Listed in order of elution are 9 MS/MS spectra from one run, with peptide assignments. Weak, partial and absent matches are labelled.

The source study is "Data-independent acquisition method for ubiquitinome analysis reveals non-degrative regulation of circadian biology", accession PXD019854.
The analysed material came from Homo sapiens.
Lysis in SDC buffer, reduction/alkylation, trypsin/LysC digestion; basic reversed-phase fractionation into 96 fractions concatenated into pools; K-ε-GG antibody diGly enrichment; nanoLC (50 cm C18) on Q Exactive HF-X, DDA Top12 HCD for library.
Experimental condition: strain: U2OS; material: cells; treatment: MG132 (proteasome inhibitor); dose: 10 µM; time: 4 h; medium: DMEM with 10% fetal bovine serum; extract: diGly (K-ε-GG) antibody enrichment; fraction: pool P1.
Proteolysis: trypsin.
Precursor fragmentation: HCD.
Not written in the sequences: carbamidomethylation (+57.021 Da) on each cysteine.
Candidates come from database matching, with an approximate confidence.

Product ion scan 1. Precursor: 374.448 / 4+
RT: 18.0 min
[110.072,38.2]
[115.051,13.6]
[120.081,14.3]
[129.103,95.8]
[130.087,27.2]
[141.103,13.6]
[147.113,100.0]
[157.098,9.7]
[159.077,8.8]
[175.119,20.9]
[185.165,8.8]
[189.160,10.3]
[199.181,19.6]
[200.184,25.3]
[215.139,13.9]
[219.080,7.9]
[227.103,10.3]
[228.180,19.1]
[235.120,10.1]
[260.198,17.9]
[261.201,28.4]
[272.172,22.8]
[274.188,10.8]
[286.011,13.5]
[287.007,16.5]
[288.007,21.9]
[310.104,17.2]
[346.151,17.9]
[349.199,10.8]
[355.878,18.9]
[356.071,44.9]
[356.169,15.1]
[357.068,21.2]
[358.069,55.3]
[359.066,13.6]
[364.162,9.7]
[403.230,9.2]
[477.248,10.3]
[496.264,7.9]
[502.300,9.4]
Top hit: GVIEQTEK[GG]SHPR, probability 0.90
Assigned peaks: 175.119 [y1], 272.172 [y2], 496.264 [y4], 157.098 [b2], 129.103 [a2], 110.072 [immonium H]

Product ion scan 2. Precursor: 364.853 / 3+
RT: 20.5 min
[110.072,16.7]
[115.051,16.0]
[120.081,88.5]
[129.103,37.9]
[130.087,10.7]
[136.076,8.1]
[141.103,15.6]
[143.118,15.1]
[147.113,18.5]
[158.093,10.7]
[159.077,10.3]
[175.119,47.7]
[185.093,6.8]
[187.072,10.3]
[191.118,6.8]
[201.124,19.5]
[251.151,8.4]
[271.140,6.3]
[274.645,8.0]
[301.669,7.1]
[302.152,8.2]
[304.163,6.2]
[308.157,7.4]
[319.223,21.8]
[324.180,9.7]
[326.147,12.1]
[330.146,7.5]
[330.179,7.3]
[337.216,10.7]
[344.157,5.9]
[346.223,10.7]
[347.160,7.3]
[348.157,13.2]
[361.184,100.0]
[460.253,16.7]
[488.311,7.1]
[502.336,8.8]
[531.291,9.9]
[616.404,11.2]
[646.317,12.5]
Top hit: FGK[GG]DAVGER, probability 0.99
Assigned peaks: 175.119 [y1], 304.163 [y2], 361.184 [y3], 460.253 [y4], 531.291 [y5], 646.317 [y6], 158.093 [y1-NH3], 344.157 [y3-NH3], 159.077 [int DA-CO], 187.072 [int DA], 120.081 [immonium F]

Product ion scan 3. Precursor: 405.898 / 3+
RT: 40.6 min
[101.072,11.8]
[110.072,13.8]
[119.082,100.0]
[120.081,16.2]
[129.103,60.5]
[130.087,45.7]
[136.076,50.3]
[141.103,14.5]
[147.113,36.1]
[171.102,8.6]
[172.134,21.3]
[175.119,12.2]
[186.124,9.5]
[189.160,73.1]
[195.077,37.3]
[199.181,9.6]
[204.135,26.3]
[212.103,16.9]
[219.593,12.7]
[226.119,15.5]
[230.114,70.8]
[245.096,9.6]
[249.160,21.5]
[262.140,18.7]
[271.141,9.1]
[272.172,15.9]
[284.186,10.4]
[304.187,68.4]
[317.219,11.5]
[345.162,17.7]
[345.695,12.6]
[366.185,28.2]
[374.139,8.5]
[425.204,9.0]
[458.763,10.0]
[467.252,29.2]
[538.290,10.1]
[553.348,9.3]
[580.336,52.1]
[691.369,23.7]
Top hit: GK[GG]PM[Oxidation]ELIIGK, probability 0.90
Assigned peaks: 147.113 [y1], 204.135 [y2], 317.219 [y3], 458.763 [y8++], 129.103 [y1-H2O], 130.087 [y1-NH3], 186.124 [y2-H2O], 272.172 [a2]

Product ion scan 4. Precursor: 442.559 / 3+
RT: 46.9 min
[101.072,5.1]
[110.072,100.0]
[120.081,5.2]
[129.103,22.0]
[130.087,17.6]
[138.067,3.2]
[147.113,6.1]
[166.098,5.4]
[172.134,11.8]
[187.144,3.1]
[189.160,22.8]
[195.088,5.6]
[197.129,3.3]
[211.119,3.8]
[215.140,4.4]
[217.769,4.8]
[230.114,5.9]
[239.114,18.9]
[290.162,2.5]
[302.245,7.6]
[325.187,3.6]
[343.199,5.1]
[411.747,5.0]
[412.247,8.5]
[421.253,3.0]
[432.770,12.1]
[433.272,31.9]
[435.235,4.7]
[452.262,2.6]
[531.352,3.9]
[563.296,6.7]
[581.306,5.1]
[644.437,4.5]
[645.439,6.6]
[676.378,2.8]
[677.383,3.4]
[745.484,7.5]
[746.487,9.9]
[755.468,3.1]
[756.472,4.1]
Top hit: [Gln->pyro-Glu]-QEVLK[GG]DGFHR, probability 0.45
Assigned peaks: 101.072 [immonium Q], 110.072 [immonium H], 120.081 [immonium F]

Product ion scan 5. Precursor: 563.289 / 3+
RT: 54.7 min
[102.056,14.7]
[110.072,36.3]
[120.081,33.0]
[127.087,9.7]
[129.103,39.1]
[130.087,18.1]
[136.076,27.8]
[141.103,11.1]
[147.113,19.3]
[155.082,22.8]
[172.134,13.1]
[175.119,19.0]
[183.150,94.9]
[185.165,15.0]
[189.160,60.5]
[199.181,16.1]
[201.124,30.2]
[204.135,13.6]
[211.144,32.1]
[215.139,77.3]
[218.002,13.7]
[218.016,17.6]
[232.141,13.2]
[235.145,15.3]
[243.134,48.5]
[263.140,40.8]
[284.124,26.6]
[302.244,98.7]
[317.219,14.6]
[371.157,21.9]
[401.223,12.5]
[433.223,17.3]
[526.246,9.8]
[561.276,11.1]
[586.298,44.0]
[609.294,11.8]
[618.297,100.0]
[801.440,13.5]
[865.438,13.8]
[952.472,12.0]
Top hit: IEPIPGESPK[GG]M[Oxidation]FGR, probability 0.99
Assigned peaks: 175.119 [y1], 232.141 [y2], 526.246 [y4], 865.438 [y6], 433.223 [y6++], 952.472 [y7], 618.297 [y10++], 243.134 [b2], 801.440 [y6-CH4SO], 401.223 [y6-CH4SO++], 586.298 [y10-CH4SO++], 609.294 [y10-H2O++], 215.139 [a2], 284.124 [int PGE], 371.157 [int PGES], 102.056 [immonium E], 120.081 [immonium F]

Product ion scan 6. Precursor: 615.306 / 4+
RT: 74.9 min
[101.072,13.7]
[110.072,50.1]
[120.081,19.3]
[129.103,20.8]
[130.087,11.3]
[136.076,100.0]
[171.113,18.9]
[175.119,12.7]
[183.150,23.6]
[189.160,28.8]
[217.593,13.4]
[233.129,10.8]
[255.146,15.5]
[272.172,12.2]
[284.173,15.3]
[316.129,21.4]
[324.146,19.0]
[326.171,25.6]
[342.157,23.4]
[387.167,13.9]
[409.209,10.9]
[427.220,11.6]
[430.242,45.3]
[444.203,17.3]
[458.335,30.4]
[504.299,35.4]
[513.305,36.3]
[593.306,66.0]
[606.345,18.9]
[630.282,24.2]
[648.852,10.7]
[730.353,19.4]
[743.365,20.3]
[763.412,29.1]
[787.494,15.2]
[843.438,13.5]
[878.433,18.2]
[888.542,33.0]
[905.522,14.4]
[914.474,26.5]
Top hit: YPIDTLPTSK[GG]EDLQLWCHK, probability 0.90
Assigned peaks: 284.173 [y2], 444.203 [y3], 630.282 [y4], 743.365 [y5], 878.433 [y13++], 129.103 [y1-H2O], 130.087 [y1-NH3], 233.129 [a2], 326.171 [int PID], 427.220 [int PIDT], 101.072 [immonium Q], 110.072 [immonium H], 136.076 [immonium Y]
Another precursor seems to contribute: LGVGAATHVVIYDASDQGLYSAPR (4+, m/z 615.82): 171.113 [b2], 175.119 [y1], 272.172 [y2], 430.242 [y4], 593.306 [y5], 763.412 [y7], 905.522 [b10]

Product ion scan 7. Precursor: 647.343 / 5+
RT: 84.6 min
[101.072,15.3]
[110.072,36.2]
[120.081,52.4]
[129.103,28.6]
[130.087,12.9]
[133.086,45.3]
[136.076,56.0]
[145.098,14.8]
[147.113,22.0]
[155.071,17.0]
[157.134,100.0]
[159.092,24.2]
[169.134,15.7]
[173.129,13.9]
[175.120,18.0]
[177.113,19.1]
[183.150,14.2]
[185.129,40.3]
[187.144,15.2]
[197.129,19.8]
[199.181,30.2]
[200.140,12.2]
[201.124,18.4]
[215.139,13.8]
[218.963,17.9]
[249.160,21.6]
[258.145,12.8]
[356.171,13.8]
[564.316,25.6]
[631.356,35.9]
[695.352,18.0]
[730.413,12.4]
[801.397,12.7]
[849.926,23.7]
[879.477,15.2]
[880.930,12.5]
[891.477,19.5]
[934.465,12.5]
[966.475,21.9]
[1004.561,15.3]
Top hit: ALAFHPIEPVLITASEDHTLK[GG]M[Oxidation]WNLQK, probability 0.60
Assigned peaks: 147.113 [y1], 966.475 [y15++], 185.129 [b2], 879.477 [b8], 129.103 [y1-H2O], 130.087 [y1-NH3], 258.145 [y2-NH3], 934.465 [y15-CH4SO++], 157.134 [a2], 356.171 [int AFH], 101.072 [immonium Q], 110.072 [immonium H], 120.081 [immonium F], 159.092 [immonium W]

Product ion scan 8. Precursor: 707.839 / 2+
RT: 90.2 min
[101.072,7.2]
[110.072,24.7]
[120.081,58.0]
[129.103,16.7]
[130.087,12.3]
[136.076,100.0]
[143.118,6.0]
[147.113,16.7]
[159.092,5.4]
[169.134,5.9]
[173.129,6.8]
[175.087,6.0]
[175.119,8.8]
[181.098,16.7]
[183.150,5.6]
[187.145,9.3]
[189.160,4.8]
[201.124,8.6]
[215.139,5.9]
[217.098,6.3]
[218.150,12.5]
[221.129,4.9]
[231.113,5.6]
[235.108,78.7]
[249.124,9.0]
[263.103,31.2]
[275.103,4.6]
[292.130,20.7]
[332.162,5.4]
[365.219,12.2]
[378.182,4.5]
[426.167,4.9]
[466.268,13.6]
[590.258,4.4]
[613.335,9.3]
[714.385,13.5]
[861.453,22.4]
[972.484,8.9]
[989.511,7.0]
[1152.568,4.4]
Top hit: DFYQFTFTFAK, probability 0.99
Assigned peaks: 147.113 [y1], 218.150 [y2], 365.219 [y3], 466.268 [y4], 613.335 [y5], 714.385 [y6], 861.453 [y7], 989.511 [y8], 1152.568 [y9], 263.103 [b2], 426.167 [b3], 129.103 [y1-H2O], 130.087 [y1-NH3], 201.124 [y2-NH3], 972.484 [y8-NH3], 235.108 [a2], 221.129 [int FT-CO], 231.113 [int FT-H2O], 249.124 [int FT], 292.130 [int YQ], 101.072 [immonium Q], 120.081 [immonium F], 136.076 [immonium Y]

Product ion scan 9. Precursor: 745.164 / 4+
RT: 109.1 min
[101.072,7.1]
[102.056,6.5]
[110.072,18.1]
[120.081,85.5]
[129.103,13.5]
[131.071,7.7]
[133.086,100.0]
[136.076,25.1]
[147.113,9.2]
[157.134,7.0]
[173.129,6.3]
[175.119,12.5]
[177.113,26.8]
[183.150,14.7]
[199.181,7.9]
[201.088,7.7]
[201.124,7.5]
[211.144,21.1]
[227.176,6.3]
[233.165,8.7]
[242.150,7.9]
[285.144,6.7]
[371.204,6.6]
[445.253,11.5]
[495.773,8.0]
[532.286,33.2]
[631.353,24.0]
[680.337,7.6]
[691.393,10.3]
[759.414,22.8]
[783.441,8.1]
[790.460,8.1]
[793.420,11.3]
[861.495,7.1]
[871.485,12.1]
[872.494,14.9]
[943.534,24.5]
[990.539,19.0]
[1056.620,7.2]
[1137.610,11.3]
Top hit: LNIHNVVAEFVPLIM[Oxidation]NTIAIQVSAQAR, probability 0.99
Assigned peaks: 175.119 [y1], 445.253 [y4], 532.286 [y5], 631.353 [y6], 759.414 [y7], 872.494 [y8], 943.534 [y9], 1056.620 [y10], 871.485 [y16++], 691.393 [b6], 790.460 [b7], 861.495 [b8], 990.539 [b9], 495.773 [b9++], 1137.610 [b10], 371.204 [y7-H2O++], 183.150 [int PL-CO], 199.181 [int LI-CO], 201.088 [int AE], 211.144 [int PL], 227.176 [int LI], 242.150 [int IQ], 101.072 [immonium Q], 102.056 [immonium E], 110.072 [immonium H], 120.081 [immonium F]